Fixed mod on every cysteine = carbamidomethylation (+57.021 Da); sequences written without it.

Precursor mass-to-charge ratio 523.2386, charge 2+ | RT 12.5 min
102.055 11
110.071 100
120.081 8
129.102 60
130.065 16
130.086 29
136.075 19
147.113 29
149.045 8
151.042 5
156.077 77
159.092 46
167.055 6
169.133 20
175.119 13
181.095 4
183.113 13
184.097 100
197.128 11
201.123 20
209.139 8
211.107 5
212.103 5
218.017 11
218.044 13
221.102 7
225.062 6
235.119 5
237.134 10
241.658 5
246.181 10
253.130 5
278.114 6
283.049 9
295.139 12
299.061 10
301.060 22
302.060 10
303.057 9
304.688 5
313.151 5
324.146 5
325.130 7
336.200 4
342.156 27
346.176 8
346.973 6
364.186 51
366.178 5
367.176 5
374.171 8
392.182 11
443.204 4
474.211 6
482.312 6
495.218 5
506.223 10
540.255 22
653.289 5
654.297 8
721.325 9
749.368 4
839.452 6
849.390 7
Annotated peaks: y(1) (156.08) | y(2) (342.16) | y(3) (443.20) | y(4) (540.26) | y(5) (654.30) | b(2) (392.18) | b(3) (506.22) | y(2)-H2O (324.15) | b(2)-H2O (374.17) | a(1) (201.12) | a(2) (364.19) | internal NP (212.10) | internal YN (278.11) | internal NPT-H2O (295.14) | internal NPT (313.15) | imm. H (110.07) | imm. Y (136.08) | imm. W (159.09)
Likeliest peptide: K(succ)YNPTWH, probability 90%
Modifications: succinylation on K1
Chemical formula: C49H64N12O14
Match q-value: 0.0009
Order not fixed by the main ion series: K1-Y2

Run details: The sample was obtained from Mus musculus. Recorded for this sample: strain: C57BL/6; material: brain tissue; treatment: sham (saline injection); time: 3 days after surgery; extract: succinyllysine-enriched peptides. Digestion of the proteins employed trypsin. Precursors were fragmented using HCD; instrument: Q Exactive HF.